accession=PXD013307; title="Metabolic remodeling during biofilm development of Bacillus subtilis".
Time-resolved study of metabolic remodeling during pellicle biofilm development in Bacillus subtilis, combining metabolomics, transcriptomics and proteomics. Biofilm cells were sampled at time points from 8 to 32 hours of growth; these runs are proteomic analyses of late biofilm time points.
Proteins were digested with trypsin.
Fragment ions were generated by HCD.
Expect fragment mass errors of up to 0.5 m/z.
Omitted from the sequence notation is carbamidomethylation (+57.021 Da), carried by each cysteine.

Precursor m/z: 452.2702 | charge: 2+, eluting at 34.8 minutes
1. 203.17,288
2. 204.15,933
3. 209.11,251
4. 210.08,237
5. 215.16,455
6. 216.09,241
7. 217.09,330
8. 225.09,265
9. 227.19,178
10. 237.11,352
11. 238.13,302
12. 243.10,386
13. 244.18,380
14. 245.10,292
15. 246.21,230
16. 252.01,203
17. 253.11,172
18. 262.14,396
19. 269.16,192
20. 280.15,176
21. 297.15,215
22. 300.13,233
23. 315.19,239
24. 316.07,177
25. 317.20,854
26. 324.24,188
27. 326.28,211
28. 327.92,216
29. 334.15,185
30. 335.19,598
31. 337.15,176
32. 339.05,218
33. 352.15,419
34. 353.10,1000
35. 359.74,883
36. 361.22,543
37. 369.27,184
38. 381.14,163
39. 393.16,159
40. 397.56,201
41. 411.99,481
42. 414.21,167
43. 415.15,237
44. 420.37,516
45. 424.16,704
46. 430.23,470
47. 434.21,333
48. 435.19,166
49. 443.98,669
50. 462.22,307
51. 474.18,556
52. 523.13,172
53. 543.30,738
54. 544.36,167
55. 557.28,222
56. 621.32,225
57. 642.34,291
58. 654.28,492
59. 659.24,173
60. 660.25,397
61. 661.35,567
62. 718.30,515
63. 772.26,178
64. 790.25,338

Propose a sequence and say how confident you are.
1) M[+15.9949]NVLIIGK	0.99

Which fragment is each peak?
  204.15 y2
  317.20 y3
  430.23 y4
  543.30 y5
  642.34 y6
  262.14 b2
  361.22 b3
  474.18 b4
  300.13 y3-NH3
  544.36 y5+i

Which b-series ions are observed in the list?
b2, b3 and b4.